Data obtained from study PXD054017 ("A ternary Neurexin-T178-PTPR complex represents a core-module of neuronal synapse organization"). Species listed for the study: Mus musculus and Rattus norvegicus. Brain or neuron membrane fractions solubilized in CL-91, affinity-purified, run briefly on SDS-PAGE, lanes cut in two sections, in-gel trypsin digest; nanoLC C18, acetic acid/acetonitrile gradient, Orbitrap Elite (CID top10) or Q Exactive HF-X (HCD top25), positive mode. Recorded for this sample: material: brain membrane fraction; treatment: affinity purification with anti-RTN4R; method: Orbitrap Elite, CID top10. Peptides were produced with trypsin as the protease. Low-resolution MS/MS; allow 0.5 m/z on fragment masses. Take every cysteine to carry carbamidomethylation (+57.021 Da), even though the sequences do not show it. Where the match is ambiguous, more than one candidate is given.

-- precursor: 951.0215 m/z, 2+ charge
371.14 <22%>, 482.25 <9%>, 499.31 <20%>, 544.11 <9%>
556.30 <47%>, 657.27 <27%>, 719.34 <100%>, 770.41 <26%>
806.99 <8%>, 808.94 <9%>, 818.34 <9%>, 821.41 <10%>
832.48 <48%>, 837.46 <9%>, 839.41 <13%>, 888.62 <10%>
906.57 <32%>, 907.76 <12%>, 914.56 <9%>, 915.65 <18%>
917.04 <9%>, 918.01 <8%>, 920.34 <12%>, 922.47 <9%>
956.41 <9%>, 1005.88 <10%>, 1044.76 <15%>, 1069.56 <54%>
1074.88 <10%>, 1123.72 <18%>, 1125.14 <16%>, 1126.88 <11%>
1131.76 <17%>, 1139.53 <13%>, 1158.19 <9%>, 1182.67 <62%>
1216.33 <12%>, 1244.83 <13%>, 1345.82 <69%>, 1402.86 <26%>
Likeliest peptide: [Formyl]-TEGDLLLSVLLYGQPVR
Probability: 90%
Error: -1.1 ppm; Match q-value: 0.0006; Stretches of unproven order: T1-L5, P15-R17
Fragment ions: 371.14: y3, 499.31: y4, 556.30: y5, 719.34: y6, 832.48: y7, 1044.76: y9, 1131.76: y10, 1244.83: y11, 544.11: b5, 657.27: b6, 770.41: b7, 956.41: b9, 1069.56: b10, 1182.67: b11, 1345.82: b12, 1402.86: b13, 482.25: y4-NH3, 839.41: b8-H2O